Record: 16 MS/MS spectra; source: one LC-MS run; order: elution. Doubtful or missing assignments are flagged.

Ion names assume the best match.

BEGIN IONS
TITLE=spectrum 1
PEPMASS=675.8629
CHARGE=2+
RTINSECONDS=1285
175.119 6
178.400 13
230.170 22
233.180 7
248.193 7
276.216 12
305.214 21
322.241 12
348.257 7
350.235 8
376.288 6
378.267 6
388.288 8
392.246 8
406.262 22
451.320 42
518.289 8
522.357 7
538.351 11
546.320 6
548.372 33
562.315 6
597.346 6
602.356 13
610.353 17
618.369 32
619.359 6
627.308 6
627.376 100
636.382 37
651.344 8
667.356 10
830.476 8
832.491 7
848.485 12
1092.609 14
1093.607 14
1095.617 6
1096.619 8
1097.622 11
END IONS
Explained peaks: -
Top candidate: unidentified

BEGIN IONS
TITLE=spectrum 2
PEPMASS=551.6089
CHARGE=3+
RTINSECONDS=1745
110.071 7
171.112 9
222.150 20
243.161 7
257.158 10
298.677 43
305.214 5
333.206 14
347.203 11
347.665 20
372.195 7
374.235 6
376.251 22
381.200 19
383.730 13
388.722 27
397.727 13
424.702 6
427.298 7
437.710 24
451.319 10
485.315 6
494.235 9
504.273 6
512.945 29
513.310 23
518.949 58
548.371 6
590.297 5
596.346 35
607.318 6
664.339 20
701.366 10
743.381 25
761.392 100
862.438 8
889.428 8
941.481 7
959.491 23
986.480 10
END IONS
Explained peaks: -
Top candidate: no peptide assigned

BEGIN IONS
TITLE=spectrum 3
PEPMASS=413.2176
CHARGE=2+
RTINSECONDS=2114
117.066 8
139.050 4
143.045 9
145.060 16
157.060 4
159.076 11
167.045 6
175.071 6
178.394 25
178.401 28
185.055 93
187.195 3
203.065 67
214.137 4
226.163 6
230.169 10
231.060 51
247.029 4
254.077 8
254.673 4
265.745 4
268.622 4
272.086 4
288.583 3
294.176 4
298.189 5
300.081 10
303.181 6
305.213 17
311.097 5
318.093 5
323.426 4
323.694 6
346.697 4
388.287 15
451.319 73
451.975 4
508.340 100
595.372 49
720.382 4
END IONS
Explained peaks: -
Top candidate: no reliable match

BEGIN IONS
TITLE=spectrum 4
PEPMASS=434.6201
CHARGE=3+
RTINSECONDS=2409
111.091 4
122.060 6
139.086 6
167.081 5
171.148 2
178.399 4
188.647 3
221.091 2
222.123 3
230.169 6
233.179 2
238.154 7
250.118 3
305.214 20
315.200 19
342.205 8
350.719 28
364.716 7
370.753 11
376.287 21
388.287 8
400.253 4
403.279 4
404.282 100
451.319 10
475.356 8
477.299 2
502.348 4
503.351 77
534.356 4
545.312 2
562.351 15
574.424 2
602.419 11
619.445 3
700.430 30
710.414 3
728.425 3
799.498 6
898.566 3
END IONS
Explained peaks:
- y1, 451.319
- y5, 799.498
- y5 2+, 400.253
- y6, 898.566
- b1, 404.282
- b2, 503.351
- a1, 376.287
- a2, 475.356
- cleaved tag, 305.214
Top candidate: [+304.2071]-VVPGPPK[+304.2071], 30%

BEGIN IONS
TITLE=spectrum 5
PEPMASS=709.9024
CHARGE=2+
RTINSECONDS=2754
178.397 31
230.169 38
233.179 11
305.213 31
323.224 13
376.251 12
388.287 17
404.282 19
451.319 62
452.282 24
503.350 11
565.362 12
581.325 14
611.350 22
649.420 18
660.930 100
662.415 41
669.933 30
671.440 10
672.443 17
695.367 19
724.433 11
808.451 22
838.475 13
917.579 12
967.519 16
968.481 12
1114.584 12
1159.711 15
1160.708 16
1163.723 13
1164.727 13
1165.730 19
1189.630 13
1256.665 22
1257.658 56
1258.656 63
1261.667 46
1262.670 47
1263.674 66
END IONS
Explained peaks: -
Top candidate: unknown

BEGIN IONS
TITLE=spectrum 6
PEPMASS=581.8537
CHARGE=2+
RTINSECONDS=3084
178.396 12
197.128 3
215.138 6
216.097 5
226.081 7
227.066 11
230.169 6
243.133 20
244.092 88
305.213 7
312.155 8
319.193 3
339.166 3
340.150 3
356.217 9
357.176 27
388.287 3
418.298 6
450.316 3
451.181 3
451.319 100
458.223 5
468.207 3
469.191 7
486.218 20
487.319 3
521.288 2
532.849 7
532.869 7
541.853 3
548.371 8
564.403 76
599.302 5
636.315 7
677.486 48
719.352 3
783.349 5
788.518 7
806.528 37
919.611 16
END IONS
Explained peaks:
- y1, 451.319
- y2, 564.403
- y3, 677.486
- b5, 486.218
- b6, 599.302
- b5-H2O, 468.207
- a5, 458.223
- cleaved tag, 305.213
Top candidate: [+42.0106]-ADSGLLLK[+304.2071], 50%

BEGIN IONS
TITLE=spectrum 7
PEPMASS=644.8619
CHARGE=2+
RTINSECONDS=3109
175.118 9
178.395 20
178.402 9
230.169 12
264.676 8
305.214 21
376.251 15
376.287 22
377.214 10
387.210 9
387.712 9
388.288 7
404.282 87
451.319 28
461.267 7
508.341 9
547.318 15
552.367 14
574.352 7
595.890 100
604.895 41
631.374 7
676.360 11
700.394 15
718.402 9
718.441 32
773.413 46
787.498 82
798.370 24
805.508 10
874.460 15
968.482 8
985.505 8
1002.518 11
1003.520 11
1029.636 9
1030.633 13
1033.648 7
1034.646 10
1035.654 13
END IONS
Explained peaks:
- y1, 175.118
- b2, 547.318
- b3, 676.360
- b4, 773.413
- cleaved tag, 305.214
Top candidate: [+304.2071]-QNEPLEVR, 45%

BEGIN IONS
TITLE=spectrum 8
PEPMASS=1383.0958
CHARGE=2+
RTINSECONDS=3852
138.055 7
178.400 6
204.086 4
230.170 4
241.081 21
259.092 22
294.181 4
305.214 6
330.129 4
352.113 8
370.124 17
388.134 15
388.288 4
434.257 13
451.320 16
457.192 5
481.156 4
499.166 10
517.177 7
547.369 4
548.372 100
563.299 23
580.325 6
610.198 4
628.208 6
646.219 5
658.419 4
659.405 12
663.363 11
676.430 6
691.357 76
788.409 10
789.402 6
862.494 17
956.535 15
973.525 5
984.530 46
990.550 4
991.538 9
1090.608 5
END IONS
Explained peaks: -
Top candidate: unassigned

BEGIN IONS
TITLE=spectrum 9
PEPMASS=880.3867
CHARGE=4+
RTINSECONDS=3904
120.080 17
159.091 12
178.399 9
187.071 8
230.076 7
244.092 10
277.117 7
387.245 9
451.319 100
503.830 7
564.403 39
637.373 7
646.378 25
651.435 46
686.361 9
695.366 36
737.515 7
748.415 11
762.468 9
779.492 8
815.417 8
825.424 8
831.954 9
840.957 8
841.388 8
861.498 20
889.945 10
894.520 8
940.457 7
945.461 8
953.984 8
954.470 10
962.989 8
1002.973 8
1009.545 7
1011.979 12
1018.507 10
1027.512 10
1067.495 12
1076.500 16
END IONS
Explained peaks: -
Top candidate: no reliable match

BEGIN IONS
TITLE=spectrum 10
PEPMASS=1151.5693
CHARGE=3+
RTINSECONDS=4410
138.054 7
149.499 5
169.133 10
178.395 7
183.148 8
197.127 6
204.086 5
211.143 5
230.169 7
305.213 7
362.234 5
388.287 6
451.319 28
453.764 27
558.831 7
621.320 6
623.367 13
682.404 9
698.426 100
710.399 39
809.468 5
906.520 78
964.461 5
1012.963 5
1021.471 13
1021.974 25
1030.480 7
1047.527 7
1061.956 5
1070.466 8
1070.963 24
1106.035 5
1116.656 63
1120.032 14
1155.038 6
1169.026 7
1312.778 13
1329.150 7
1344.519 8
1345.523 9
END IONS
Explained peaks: -
Top candidate: unidentified

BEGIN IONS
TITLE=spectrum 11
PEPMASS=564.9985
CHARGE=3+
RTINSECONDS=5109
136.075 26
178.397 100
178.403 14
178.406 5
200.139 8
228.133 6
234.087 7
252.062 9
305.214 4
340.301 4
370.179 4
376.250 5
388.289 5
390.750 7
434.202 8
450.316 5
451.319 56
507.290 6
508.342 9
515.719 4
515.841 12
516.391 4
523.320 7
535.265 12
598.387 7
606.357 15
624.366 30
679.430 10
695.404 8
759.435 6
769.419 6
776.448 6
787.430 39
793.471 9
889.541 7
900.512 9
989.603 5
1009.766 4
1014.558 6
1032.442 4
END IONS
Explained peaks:
- y1, 451.319
- y3, 679.430
- y4, 793.471
- b1, 376.250
- b2, 523.320
- b3, 624.366
- b4, 787.430
- b5, 900.512
- b6, 1014.558
- y4-NH3, 776.448
- b3-H2O, 606.357
- b4-H2O, 769.419
- a4, 759.435
- IN-CO internal, 200.139
- IN internal, 228.133
- immonium Y, 136.075
- cleaved tag, 305.214
Top candidate: [+304.2071]-AFTYINLDK[+304.2071], 99%
Matched intensity: 50%
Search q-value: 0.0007

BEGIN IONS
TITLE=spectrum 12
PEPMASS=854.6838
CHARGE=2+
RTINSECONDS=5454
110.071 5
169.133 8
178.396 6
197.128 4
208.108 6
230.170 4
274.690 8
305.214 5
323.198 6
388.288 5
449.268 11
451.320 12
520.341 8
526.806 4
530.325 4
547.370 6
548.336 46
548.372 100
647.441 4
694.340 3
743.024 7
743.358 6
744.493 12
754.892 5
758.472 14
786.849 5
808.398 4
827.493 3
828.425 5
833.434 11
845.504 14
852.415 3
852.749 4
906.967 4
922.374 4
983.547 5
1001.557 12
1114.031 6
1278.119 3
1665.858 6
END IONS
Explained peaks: -
Top candidate: none found

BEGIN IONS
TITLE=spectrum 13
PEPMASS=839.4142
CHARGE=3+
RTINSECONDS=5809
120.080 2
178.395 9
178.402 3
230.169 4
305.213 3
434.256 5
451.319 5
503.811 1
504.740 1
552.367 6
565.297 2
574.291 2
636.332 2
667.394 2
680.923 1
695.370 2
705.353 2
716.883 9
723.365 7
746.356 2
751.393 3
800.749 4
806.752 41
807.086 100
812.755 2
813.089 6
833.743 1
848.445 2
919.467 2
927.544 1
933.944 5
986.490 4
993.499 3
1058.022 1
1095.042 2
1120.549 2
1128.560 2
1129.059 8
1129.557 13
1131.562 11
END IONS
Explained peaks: -
Top candidate: not identified

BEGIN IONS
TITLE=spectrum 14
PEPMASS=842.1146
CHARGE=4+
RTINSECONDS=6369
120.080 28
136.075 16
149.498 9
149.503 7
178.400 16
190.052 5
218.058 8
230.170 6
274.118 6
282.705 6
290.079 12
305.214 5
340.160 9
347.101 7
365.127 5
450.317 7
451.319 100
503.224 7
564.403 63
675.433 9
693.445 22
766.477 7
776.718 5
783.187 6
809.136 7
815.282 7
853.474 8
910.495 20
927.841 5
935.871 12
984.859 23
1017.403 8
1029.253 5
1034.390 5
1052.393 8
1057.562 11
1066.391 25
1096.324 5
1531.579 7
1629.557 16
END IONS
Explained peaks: -
Top candidate: no peptide assigned

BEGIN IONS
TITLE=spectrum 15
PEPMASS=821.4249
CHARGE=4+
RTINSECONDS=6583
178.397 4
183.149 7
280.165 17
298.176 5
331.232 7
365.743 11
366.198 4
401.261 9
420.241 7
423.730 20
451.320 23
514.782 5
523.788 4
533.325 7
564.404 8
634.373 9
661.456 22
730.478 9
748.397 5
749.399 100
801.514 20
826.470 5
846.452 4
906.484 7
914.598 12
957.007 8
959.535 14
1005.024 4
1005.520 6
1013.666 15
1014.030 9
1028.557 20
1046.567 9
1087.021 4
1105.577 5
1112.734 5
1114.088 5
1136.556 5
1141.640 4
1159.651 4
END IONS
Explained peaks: -
Top candidate: unassigned

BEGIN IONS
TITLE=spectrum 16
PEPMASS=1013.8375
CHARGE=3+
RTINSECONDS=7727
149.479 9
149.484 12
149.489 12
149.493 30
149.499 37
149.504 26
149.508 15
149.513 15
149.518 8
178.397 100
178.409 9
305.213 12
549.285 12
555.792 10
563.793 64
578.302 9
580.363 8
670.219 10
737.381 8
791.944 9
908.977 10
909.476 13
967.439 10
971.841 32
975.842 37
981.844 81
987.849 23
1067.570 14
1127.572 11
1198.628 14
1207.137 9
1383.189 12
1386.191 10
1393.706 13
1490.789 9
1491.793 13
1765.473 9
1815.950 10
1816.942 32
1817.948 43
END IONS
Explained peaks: -
Top candidate: no confident match

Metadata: The sample was taken from Homo sapiens. Experimental condition: extract: phosphopeptide enrichment (Fe-NTA). Proteolysis: trypsin. Instrument and fragmentation method: Orbitrap Fusion Lumos, HCD.